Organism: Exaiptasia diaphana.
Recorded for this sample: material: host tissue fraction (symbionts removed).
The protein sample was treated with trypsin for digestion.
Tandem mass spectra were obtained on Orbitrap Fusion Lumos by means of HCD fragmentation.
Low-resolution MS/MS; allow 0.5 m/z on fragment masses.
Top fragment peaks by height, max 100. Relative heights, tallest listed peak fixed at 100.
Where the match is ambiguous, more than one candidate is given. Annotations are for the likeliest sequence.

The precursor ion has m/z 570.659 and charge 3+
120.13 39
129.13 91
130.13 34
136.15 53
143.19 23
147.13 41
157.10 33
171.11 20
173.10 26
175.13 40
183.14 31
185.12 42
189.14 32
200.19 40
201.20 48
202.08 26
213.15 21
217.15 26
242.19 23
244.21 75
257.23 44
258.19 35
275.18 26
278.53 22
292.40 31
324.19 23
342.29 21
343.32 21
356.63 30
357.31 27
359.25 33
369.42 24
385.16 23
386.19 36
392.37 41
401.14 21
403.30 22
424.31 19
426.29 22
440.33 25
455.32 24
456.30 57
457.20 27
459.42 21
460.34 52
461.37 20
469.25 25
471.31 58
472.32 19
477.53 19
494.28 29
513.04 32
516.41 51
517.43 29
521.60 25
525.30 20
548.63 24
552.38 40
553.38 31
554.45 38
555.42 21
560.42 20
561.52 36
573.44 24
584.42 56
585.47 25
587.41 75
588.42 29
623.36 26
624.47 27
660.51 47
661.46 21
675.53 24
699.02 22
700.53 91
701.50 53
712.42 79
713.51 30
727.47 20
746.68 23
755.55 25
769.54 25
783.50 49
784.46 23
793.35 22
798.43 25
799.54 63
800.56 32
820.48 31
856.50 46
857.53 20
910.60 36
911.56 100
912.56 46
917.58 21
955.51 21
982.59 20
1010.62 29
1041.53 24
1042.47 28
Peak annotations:
147.13,y1
275.18,y2
403.30,y3
516.41,y4
587.41,y5
700.53,y6
799.54,y7
342.29,b3
471.31,b4
584.42,b5
712.42,b6
783.50,b7
392.37,b7++
911.56,b8
456.30,b8++
1010.62,b9
129.13,y1-H2O
257.23,y2-H2O
200.19,a2
472.32,b4 M+1
585.47,b5 M+1
588.42,y5 M+1
701.50,y6 M+1
713.51,b6 M+1
784.46,b7 M+1
800.56,y7 M+1
912.56,b8 M+1
Putative IDs:
1) ARNELQAQVLALQQK [confident]
Calculated mass: 1708.9584 Da | Explained intensity: 38% | Bond coverage: 12 of 14 | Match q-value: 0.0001 | Precursor neutral mass: 1708.955 Da | Residues the ladder does not order: A1-N3